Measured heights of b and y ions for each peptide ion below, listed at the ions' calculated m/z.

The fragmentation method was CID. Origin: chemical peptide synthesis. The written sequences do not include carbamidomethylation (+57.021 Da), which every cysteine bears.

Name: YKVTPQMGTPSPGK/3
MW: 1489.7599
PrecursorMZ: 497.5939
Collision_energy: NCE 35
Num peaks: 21
243.140 2 y5²⁺
292.166 6 b2
293.663 1 y6²⁺
301.187 3 y3
359.200 19 b6²⁺
388.219 3 y4
391.234 2 b3
424.720 11 b7²⁺
453.231 5 b8²⁺
485.272 31 y5
492.282 100 b4
503.755 1 b9²⁺
550.774 2 y11²⁺
586.320 6 y6
595.797 3 b11²⁺
600.308 5 y12²⁺
643.341 9 y7
644.324 3 b12²⁺
717.393 6 b6
774.381 4 y8
848.433 2 b7

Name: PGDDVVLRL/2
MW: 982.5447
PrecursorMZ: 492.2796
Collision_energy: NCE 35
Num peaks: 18
155.081 6 b2
270.108 31 b3
288.203 23 y2
357.729 8 y6²⁺
385.135 74 b4
401.287 55 y3
415.243 12 y7²⁺
426.732 91 b8²⁺
443.753 7 y8²⁺
484.204 34 b5
500.355 97 y4
583.272 18 b6
599.424 100 y5
696.356 13 b7
714.451 42 y6
829.478 39 y7
852.457 3 b8
886.499 64 y8

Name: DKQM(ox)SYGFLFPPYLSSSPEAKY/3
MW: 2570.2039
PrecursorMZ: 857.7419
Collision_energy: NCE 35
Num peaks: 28
381.213 1 y3
543.750 3 b9²⁺
607.309 4 y5
617.284 10 b10²⁺
665.810 3 b11²⁺
669.832 100 y12²⁺
694.341 2 y6
743.367 9 y13²⁺
769.319 1 b6
781.373 2 y7
795.869 4 b13²⁺
799.909 2 y14²⁺
868.405 4 y8
895.927 2 b15²⁺
901.954 2 y16²⁺
939.443 2 b16²⁺
973.408 3 b8
981.489 3 y9
982.959 3 b17²⁺
983.485 5 y17²⁺
1086.492 6 b9
1096.006 2 b19²⁺
1131.525 6 b20²⁺
1195.572 2 b21²⁺
1233.561 30 b10
1241.605 4 y11
1338.658 15 y12
1485.726 1 y13

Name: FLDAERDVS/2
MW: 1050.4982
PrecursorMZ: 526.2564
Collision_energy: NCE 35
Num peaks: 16
205.118 2 y2
261.160 22 b2
376.187 13 b3
424.201 13 b7²⁺
447.224 5 b4
452.722 2 y8²⁺
473.735 96 b8²⁺
476.246 9 y4
576.266 3 b5
605.289 13 y5
676.326 16 y6
732.367 4 b6
791.353 100 y7
847.394 13 b7
904.437 2 y8
946.463 14 b8

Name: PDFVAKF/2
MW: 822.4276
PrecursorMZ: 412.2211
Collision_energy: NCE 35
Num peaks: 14
166.086 38 y1
213.087 64 b2
294.181 17 y2
306.181 1 y5²⁺
329.682 11 b6²⁺
360.155 31 b3
363.695 1 y6²⁺
365.218 34 y3
459.224 24 b4
464.287 27 y4
530.261 53 b5
611.355 100 y5
658.356 37 b6
726.382 40 y6

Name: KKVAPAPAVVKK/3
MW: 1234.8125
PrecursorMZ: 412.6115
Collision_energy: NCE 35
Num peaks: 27
129.102 20 b2²⁺
147.113 5 y1
237.176 2 y4²⁺
257.197 5 b2
262.681 5 b5²⁺
275.208 7 y2
298.200 33 b6²⁺
321.221 100 y6²⁺
346.726 18 b7²⁺
374.276 21 y3
382.245 13 b8²⁺
405.266 8 y8²⁺
427.303 7 b4
431.779 46 b9²⁺
440.784 10 y9²⁺
473.345 26 y4
481.313 10 b10²⁺
490.319 20 y10²⁺
524.355 44 b5
544.382 25 y5
545.361 28 b11²⁺
554.366 46 y11²⁺
595.393 49 b6
641.434 39 y6
712.472 2 y7
809.524 2 y8
961.619 2 b10

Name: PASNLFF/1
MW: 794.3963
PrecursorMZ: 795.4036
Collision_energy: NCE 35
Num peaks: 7
256.129 4 b3
313.155 3 y2
370.172 16 b4
483.256 64 b5
540.282 2 y4
627.314 3 y5
630.325 100 b6

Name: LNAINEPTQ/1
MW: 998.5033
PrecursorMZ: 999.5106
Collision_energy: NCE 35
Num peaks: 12
299.171 4 b3
345.177 30 y3
412.255 5 b4
474.219 11 y4
526.298 3 b5
588.262 32 y5
655.341 100 b6
701.346 11 y6
752.394 8 b7
772.384 25 y7
853.441 34 b8
886.427 6 y8

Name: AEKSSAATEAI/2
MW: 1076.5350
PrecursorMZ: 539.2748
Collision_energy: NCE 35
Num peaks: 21
201.087 6 b2
203.139 15 y2
329.182 5 b3
332.182 7 y3
373.688 6 b8²⁺
416.214 3 b4
433.229 21 y4
438.209 30 b9²⁺
439.235 1 y9²⁺
473.727 100 b10²⁺
503.246 7 b5
504.266 12 y5
574.283 15 b6
575.304 8 y6
645.320 35 b7
662.336 2 y7
746.368 30 b8
749.368 10 y8
875.411 44 b9
877.463 17 y9
946.448 42 b10

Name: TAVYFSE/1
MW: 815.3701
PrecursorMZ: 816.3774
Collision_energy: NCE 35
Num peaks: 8
235.092 5 y2
272.160 9 b3
382.161 12 y3
435.224 29 b4
545.224 59 y4
582.292 100 b5
644.293 30 y5
669.324 57 b6